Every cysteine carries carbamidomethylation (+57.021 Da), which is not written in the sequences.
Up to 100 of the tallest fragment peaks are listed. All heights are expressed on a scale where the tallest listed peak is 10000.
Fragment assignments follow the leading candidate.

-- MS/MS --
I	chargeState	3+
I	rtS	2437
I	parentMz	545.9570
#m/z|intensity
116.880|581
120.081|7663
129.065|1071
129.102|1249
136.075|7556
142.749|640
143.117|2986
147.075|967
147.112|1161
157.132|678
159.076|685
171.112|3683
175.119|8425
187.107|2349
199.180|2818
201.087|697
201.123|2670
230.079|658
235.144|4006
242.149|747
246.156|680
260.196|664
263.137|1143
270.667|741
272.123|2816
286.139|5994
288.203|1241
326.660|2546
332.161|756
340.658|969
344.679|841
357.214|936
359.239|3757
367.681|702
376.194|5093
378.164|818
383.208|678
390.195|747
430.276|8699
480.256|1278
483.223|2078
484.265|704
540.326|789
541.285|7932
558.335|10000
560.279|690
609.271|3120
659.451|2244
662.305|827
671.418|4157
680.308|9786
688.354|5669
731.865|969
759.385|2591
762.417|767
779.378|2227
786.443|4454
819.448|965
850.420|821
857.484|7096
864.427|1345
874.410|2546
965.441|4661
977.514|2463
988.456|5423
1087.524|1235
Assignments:
175.119: y1
288.203: y2
359.239: y3
430.276: y4
558.335: y5
671.418: y6
786.443: y7
857.484: y8
129.065: b2
609.271: b6
680.308: b7
340.658: b7 2+
779.378: b8
390.195: b8 2+
850.420: b9
965.441: b10
483.223: b10 2+
662.305: b7-H2O
143.117: internal AV-CO
171.112: internal AV
242.149: internal LQ
286.139: internal VAD
Best candidate: AGQHSQAVADLQAALR 0.99
Modified residues: none | Theoretical neutral mass: 1634.8489 Da | Explained intensity: 49% | Bond coverage: 11 of 15 | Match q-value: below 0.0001 | Protein's organism: Homo sapiens

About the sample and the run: The sample analysed here came from Homo sapiens. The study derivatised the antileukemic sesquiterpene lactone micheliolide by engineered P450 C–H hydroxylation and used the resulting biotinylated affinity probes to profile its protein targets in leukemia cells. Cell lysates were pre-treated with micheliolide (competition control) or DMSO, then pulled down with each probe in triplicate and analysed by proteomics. Sample conditions: strain: M9-ENL1; material: cell lysate; extract: neutravidin pull-down with biotinylated micheliolide probe. The peptides come from proteins digested with trypsin. Instrument used: Q Exactive Plus. Fragmentation used: HCD.